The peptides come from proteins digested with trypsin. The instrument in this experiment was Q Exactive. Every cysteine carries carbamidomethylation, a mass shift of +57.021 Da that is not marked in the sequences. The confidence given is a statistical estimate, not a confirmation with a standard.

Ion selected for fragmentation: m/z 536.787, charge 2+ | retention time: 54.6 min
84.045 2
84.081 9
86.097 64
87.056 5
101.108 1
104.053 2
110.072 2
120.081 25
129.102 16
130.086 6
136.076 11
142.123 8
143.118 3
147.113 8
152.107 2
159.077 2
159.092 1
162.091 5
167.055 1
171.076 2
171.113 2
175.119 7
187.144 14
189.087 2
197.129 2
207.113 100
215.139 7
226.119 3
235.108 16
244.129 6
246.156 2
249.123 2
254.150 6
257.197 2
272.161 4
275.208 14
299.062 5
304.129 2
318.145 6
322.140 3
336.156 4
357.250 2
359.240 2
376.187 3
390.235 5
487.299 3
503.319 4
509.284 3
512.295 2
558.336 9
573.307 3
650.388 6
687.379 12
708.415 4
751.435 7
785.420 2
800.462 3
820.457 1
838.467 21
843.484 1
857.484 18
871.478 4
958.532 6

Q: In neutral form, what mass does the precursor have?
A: 1071.559 Da. Working: subtract the proton mass 1.00728 from the m/z, then multiply by 2.

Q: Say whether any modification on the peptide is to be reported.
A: No reportable modification.

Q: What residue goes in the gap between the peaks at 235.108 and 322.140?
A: Here the gap is 87.032, a match for serine (S) with its residue mass of 87.032.

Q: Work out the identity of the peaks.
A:
84.081	immonium K-NH3
86.097	immonium L/I
101.108	immonium K
120.081	immonium F
129.102	y1-H2O
130.086	y1-NH3
147.113	y1
171.076	internal-ST-H2O
189.087	internal-ST
207.113	a2
235.108	b2
244.129	internal-DK
249.123	internal-TF
257.197	y2-H2O
275.208	y2
304.129	b3-H2O
318.145	internal-FST-H2O
322.140	b3
336.156	internal-FST
376.187	internal-FLD
390.235	y3
503.319	y4
650.388	y5
751.435	y6
820.457	y7-H2O
838.467	y7

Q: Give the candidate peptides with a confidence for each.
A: SFSTFLDKK
How sure: 99%
Probable second peptide in the scan: ITGLEAQLAR (2+, m/z 536.31): y1 175.119, b2 215.139, y2 246.156, b3 272.161, y3 359.240, y4 487.299, y5 558.336, y6 687.379, y7 800.462, y8 857.484, y9 958.532